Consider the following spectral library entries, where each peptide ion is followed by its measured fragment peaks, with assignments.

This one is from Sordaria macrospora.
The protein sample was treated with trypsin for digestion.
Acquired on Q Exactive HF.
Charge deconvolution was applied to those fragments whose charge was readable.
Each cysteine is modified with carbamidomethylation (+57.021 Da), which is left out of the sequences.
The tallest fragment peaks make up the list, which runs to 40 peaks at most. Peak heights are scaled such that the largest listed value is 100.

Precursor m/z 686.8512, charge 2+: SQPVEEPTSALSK
* (105.066,67)
* (110.072,24)
* (129.103,21) = y1-18
* (136.076,11)
* (147.113,11) = y1
* (164.034,10)
* (169.134,100)
* (173.093,9)
* (173.129,27)
* (175.119,10)
* (181.061,39)
* (186.124,8)
* (197.129,52)
* (199.072,11) = b2-17
* (201.088,11)
* (201.124,14)
* (216.098,67) = b2
* (226.119,7)
* (234.146,10) = y2
* (254.115,10)
* (258.091,12)
* (272.125,8)
* (326.172,24) = int. PVE
* (338.182,17)
* (404.197,44)
* (440.216,8)
* (455.213,22) = int. PVEE
* (486.304,52)
* (532.253,7)
* (675.296,22)
* (703.400,55) = y7
* (746.331,14)
* (811.478,12)
* (812.475,25)
* (832.439,14) = y8
* (845.402,16)
* (960.537,10)
* (961.484,45) = y9
* (1060.552,14) = y10
* (1157.607,48) = y11
Match probability: 0.99

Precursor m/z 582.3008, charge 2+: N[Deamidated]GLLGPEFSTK
* (84.045,2) = imm E-18
* (84.081,4) = imm K-17
* (86.097,100) = imm L/I
* (87.056,1)
* (110.071,2)
* (120.081,6) = imm F
* (127.051,2)
* (127.087,5) = int. GP-28
* (129.103,6) = y1-18
* (130.087,3) = y1-17
* (136.076,5)
* (143.118,2) = int. GL-28
* (145.062,3) = a2
* (147.113,5) = y1
* (155.082,1) = int. GP
* (159.092,2)
* (171.113,2) = int. GL
* (173.056,4) = b2
* (173.092,1)
* (173.129,4)
* (175.120,2)
* (199.182,7) = int. LL-28
* (224.345,1)
* (227.103,3) = int. PE
* (227.176,2) = int. LL
* (240.135,3)
* (241.119,8)
* (248.160,4) = y2
* (258.146,21) = a3
* (284.124,2) = int. GPE
* (286.140,19) = b3
* (335.193,6) = y3
* (343.162,1)
* (371.228,4)
* (428.248,1)
* (482.259,5) = y4
* (708.358,7) = y6
* (765.239,1)
* (765.379,30) = y7
* (878.461,13) = y8
Match probability: 0.98